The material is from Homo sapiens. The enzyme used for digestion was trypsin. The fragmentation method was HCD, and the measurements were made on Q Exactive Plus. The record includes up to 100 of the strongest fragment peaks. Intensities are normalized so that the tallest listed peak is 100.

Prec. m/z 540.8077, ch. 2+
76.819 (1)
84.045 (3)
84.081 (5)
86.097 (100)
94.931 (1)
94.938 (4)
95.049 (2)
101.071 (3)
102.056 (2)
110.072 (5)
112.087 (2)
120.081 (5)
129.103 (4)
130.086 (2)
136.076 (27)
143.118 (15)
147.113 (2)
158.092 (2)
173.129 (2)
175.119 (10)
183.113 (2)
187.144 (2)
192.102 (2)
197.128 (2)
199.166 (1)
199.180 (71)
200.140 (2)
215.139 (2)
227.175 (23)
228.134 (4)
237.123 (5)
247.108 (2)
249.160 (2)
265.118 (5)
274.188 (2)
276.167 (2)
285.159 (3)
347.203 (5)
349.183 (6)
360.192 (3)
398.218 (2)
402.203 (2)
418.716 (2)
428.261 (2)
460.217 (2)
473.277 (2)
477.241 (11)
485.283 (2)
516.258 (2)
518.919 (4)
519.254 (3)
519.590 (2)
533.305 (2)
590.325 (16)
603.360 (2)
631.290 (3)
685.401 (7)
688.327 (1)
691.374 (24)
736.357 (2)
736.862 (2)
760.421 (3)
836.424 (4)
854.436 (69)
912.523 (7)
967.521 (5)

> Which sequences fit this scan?
LIYTLQSSR, high

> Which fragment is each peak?
ion	m/z
immonium Q-NH3	84.05
immonium L/I	86.10
immonium Q	101.07
immonium R-NH3	112.09
immonium Y	136.08
y1-NH3+	158.09
y1+	175.12
int. TL-CO	187.14
int. TL-H2O	197.13
a2+	199.18
int. TL	215.14
b2+	227.18
int. YT-CO	237.12
int. YT-H2O	247.11
int. YT	265.12
y3+	349.18
y7-H2O++	418.72
y4-NH3+	460.22
b4-H2O+	473.28
y4+	477.24
y5+	590.33
y6+	691.37
y7-H2O+	836.42
y7+	854.44
y8+	967.52

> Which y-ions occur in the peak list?
y1, y3, y4, y5, y6, y7 and y8.

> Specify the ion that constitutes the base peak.
m/z 86.097 represents immonium L/I, namely the immonium ion of leucine or isoleucine.

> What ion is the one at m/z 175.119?
At m/z 175.119: y1+, corresponding to the last residue (R), charge 1+.

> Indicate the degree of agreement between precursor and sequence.
theoretical_mz=540.8060; error=+3.1 ppm.